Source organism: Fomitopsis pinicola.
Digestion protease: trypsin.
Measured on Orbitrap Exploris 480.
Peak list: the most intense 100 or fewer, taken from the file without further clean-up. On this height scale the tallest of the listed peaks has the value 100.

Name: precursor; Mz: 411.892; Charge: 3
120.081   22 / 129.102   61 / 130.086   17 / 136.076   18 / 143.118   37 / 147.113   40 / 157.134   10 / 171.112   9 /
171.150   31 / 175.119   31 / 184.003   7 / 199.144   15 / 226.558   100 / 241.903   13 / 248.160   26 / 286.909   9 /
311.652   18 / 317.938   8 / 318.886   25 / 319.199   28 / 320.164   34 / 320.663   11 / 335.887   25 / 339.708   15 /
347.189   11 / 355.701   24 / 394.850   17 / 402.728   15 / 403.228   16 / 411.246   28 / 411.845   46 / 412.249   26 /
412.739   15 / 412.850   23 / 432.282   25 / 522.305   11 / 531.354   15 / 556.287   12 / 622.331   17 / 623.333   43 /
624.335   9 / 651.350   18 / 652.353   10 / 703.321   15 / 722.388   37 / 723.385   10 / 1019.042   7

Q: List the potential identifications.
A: GVRDQM[+15.9949]VIATK
ID confidence: confident, 99%

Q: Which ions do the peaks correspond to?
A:
147.113 → y1
248.160 → y2
319.199 → y3
432.282 → y4
531.354 → y5
556.287 → b5
703.321 → b6
130.086 → y1-NH3
129.102 → a2

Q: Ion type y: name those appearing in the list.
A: y1, y2, y3, y4 and y5.

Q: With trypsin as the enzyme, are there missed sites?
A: Missed after R3; count 1.

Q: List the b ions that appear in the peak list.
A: b5 and b6.